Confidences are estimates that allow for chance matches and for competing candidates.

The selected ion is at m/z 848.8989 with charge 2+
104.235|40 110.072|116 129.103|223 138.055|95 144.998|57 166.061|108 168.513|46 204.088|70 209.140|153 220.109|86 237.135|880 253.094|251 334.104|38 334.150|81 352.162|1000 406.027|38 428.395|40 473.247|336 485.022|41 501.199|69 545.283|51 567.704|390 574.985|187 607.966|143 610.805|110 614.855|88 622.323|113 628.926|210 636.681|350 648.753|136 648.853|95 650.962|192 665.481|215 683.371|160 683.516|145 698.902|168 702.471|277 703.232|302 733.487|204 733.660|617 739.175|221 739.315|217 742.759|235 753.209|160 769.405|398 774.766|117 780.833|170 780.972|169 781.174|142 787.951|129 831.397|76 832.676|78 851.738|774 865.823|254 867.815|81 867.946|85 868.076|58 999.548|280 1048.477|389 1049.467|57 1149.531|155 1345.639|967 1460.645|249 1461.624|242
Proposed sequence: VHDPSITSEGEGQQGR
Confidence: strong, 90%
Modified residues: none; Calculated mass: 1695.7812 Da; Error: +1.2 ppm; Share of listed intensity explained: 29%; Bonds covered: 4 of 15; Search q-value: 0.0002; Protein: IFT80/172/WDR35 TPR domain-containing protein (Tb10.70.6920, Q38CC3); Position in protein: 446-461; Protein's organism: Trypanosoma brucei; Residues the ladder does not order: V1-H2, P4-I6, T7-E11, G12-R16
Peak identities: y5 = 545.283, y10 = 1048.477, y13 = 1345.639, y14 = 1460.645, b2 = 237.135, b3 = 352.162, b3-H2O = 334.150, a2 = 209.140, immonium H = 110.072

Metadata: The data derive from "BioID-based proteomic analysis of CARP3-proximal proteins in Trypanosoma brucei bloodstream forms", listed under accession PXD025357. Species: Trypanosoma brucei. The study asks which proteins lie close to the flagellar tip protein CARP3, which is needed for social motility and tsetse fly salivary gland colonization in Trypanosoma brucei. The sample: material: cells; time: bloodstream form. The sample was digested using trypsin. Measurements were performed with Q Exactive as the instrument. These are deconvoluted peaks, so an ion of higher charge, the precursor included, can appear at its 1+ m/z.